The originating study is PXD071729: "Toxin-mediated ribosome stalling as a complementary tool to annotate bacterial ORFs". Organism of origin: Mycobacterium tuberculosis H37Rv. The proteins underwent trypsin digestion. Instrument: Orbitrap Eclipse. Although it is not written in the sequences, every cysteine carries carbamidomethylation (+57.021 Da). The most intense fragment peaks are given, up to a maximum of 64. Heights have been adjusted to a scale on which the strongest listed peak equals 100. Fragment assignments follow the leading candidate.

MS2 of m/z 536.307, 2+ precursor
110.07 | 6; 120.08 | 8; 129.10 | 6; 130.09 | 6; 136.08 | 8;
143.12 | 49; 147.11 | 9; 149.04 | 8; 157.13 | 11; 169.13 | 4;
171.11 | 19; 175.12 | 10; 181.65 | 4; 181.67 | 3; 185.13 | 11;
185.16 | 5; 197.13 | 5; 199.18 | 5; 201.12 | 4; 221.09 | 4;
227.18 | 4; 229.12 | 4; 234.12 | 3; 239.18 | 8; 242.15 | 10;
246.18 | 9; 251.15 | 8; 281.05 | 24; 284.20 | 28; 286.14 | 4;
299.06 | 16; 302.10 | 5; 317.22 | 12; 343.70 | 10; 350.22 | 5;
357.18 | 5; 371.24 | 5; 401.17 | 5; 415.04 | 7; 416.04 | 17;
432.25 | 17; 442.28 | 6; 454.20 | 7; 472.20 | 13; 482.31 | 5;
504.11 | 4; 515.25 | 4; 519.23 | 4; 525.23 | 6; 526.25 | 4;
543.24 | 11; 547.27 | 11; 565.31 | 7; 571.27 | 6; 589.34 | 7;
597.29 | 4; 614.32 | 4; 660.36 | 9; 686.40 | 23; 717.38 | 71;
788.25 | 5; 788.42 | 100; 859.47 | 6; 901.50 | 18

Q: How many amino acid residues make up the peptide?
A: It has 11 residues.

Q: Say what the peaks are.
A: y1 +K 147.11; y2 +V 246.18; y3 +A 317.22; y4 +D 432.25; y5 +D 547.27; y6 +L 660.36; y7 +G 717.38; y8 +A 788.42; y9 +I 901.50; b2 +GL 171.11; b3 +I 284.20; y1-H2O 129.10; y1-NH3 130.09; a2 143.12; int IA-CO 157.13; int IA 185.13; int LI-CO 199.18; int LD-CO 201.12; int LI 227.18; int LD 229.12; int IAG 242.15; int GLD 286.14; int DDA 302.10; int AGLD 357.18; int GLDD 401.17

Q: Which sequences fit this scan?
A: GLIAGLDDAVK, very high, 99%

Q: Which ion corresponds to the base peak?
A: Peak m/z 788.42 -> y8: the last 8 residues (AGLDDAVK), charge 1+.

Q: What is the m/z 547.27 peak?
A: At m/z 547.27: y5, corresponding to the last 5 residues (DDAVK), charge 1+.